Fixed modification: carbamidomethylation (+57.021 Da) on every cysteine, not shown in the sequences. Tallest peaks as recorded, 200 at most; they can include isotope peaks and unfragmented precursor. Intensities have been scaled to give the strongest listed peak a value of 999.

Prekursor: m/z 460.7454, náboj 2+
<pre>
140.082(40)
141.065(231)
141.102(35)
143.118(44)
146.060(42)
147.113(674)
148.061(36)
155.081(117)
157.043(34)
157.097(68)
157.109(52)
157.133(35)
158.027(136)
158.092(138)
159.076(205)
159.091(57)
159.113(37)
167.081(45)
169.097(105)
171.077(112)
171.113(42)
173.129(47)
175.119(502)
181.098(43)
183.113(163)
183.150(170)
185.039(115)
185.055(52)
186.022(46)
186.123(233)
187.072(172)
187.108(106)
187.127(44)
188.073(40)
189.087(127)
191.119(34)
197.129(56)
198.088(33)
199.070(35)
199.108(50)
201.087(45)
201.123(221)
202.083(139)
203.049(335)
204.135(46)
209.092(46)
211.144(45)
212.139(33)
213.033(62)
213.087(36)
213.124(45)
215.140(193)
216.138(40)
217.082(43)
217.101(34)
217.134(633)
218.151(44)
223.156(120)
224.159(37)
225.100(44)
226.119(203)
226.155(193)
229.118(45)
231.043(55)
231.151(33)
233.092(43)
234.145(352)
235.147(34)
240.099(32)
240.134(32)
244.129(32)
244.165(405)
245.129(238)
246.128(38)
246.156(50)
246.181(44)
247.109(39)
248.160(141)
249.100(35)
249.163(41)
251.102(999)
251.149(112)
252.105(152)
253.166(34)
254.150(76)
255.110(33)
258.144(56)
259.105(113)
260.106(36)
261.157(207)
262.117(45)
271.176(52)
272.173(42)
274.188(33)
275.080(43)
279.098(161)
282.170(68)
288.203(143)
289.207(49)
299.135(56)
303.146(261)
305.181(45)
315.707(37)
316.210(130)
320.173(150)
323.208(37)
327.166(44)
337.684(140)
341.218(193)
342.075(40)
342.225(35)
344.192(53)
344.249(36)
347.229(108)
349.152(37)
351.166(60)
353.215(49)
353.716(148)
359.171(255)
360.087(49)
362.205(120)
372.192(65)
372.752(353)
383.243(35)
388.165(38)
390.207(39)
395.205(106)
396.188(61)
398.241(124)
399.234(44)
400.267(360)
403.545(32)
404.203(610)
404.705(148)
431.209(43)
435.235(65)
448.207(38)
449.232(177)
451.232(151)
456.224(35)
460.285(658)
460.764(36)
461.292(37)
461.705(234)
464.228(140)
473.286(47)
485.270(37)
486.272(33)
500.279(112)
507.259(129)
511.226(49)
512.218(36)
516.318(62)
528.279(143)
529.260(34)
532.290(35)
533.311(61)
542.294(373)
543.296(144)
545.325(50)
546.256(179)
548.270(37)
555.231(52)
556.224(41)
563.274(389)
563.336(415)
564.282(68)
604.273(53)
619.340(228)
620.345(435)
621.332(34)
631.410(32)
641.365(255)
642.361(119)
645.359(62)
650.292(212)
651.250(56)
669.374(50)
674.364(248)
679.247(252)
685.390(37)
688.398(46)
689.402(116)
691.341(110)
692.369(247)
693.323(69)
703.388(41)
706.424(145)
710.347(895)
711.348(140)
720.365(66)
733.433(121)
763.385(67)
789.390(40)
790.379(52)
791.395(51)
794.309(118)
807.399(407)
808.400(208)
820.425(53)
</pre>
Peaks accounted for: 147.113 y1 +K; 261.157 y2 +N; 362.205 y3 +T; 449.232 y4 +S; 563.274 y5 +N; 710.347 y6 +F; 807.399 y7 +P; 404.203 y7 2+; 211.144 b2 +IP; 244.129 y2-NH3; 344.192 y3-H2O; 546.256 y5-NH3; 693.323 y6-NH3; 789.390 y7-H2O; 790.379 y7-NH3; 183.150 a2; 349.152 internal FNS; 359.171 internal PFN; 404.705 y7 2+ 13C; 564.282 y5 13C; 711.348 y6 13C; 808.400 y7 13C
Call: IPFNSTNK (confidence 99%)
Mods: none
Precursor error: -0.1 ppm
Order not fixed by the main ion series: none

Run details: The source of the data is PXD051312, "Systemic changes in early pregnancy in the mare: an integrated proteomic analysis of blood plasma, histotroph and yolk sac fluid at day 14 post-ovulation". The sample was taken from Equus caballus. Cleaved with trypsin. Method used for fragmentation: HCD.